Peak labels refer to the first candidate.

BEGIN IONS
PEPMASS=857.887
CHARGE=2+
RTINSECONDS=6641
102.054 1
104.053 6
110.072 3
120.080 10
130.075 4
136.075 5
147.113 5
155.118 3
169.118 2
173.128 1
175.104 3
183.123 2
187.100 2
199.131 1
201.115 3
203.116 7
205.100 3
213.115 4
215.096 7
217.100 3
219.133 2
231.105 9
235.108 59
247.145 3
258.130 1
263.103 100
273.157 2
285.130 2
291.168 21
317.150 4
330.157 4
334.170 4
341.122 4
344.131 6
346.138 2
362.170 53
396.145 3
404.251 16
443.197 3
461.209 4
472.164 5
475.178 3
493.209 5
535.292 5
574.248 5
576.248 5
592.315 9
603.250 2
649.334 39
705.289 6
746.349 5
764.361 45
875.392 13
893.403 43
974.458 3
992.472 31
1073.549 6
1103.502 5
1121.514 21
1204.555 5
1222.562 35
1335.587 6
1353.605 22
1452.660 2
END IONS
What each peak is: imm E (102.054), imm M (104.053), imm F (120.080), y(1) (147.113), a(2) (235.108), internal FV (247.145), b(2) (263.103), y(3)-H2O (273.157), y(3) (291.168), b(3) (362.170), y(4) (404.251), internal VMTE (461.209), b(4) (493.209), y(5) (535.292), b(5)-H2O (576.248), y(6) (592.315), y(7) (649.334), b(6)-H2O (705.289), y(8)-H2O (746.349), y(8) (764.361), y(9)-H2O (875.392), y(9) (893.403), y(10)-H2O (974.458), y(10) (992.472), y(11)-H2O (1103.502), y(11) (1121.514), y(12)-H2O (1204.555), y(12) (1222.562), y(13)-H2O (1335.587), y(13) (1353.605), y(14) (1452.660)
Assignment: DFVMTEVEN(+0.98)GGMLGSK
Assignment confidence: near certain
Molecular formula: C72H115N17O27S2 | Calculated monoisotopic mass: 1713.7590 Da | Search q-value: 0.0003

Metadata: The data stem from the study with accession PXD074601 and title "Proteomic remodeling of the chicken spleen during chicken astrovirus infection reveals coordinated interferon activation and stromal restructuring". The sample derives from Gallus gallus. Conditions of this sample: strain: specific-pathogen-free White Leghorn; material: spleen; time: 4 days post-infection. Proteins were cut into peptides with trypsin. MS used: Q Exactive.